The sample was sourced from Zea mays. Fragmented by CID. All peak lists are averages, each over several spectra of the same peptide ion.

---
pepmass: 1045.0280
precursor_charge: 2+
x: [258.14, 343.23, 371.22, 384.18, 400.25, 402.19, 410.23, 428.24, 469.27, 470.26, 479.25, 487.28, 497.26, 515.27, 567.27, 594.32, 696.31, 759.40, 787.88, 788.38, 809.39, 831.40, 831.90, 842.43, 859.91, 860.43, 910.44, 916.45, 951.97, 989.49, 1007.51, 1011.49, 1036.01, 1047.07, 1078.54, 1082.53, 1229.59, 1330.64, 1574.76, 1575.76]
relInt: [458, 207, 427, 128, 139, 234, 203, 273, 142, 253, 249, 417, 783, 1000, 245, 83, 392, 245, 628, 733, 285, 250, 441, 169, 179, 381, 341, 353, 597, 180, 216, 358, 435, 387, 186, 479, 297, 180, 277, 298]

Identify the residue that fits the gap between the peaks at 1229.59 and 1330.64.
Delta = 101.05; match: threonine (T) (residue mass 101.05).

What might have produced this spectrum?
SVALGSPFTFATTLEQEYK (confidence 0.99)

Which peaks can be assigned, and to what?
258.14: b3
343.23: a4
371.22: b4
400.25: a5
410.23: b5-H2O
428.24: b5
487.28: a6
497.26: b6-H2O
515.27: b6
567.27: y4
594.32: b7-H2O
696.31: y5
759.40: b8
787.88: y13²⁺
788.38: y13²⁺ isotope
809.39: y6
831.40: y14²⁺
831.90: y14²⁺ isotope
842.43: b9-H2O
859.91: y15²⁺
860.43: b9
910.44: y7
916.45: y16²⁺
951.97: y17²⁺
989.49: b10-H2O
1007.51: b10
1011.49: y8
1036.01: p-H2O²⁺
1078.54: b11
1082.53: y9
1229.59: y10
1330.64: y11
1574.76: y13
1575.76: y13 isotope